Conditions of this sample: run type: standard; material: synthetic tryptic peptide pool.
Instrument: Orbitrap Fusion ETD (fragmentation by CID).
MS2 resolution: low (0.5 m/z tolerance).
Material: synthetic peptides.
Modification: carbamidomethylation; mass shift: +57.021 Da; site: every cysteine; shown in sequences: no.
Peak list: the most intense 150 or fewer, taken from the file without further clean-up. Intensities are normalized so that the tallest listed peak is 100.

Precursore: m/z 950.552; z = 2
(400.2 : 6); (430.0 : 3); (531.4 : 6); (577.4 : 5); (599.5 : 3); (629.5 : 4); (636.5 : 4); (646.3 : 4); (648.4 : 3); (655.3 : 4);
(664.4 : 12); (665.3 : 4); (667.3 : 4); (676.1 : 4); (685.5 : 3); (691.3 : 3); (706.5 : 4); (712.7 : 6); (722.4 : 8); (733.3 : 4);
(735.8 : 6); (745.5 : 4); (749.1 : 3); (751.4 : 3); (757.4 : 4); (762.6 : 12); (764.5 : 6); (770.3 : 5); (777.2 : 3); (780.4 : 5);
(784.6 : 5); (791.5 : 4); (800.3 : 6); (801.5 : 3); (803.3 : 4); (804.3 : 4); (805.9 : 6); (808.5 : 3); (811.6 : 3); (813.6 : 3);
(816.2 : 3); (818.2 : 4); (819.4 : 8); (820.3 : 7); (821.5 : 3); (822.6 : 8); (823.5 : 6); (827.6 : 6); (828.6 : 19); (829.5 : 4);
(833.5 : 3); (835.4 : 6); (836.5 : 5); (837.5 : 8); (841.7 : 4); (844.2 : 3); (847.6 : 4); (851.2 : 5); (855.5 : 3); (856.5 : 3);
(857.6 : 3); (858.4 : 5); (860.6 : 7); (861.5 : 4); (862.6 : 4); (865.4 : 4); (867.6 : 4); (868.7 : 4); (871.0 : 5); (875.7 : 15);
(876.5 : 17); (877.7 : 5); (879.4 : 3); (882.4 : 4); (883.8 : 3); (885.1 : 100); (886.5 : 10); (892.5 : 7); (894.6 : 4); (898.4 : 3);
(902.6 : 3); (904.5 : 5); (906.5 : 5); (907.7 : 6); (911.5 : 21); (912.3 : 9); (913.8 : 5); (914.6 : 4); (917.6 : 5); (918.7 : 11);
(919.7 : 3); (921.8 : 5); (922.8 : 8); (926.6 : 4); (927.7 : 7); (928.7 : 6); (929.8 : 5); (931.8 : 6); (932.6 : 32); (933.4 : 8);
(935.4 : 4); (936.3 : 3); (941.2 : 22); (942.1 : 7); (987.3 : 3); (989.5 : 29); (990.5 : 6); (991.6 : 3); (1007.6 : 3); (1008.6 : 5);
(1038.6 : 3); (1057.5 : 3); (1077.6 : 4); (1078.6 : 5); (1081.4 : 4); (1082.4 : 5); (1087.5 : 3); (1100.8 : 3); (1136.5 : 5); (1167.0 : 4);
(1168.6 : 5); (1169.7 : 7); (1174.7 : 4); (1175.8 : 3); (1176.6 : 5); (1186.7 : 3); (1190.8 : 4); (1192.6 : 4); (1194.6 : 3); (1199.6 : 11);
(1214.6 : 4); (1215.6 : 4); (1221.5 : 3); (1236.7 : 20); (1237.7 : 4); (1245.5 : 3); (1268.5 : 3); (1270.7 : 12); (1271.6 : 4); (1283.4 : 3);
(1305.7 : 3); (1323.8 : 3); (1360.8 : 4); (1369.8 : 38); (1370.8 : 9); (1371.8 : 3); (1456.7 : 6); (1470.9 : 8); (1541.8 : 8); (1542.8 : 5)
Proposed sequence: VLNHLSPDLPLAVTANLI
Probability: 99%
Mods: none
Formula: C87H146N22O25
Calculated mass: 1899.0829 Da
Peak annotations:
531.4 → y5+
577.4 → b5+
646.3 → b6-H2O+
664.4 → b6+
665.3 → b6+ isotope
762.6 → b15-H2O++
828.6 → b16++
858.4 → b8-H2O+
876.5 → b8+
877.7 → b8+ isotope
885.1 → b17++
894.6 → y9-NH3+
911.5 → y9+
912.3 → y9+ isotope
989.5 → b9+
990.5 → b9+ isotope
1007.6 → y10-NH3+
1199.6 → b11+
1236.7 → y12+
1237.7 → y12+ isotope
1270.7 → b12+
1271.6 → b12+ isotope
1305.7 → y13-H2O+
1323.8 → y13+
1369.8 → b13+
1370.8 → b13+ isotope
1470.9 → b14+
1541.8 → b15+
1542.8 → b15+ isotope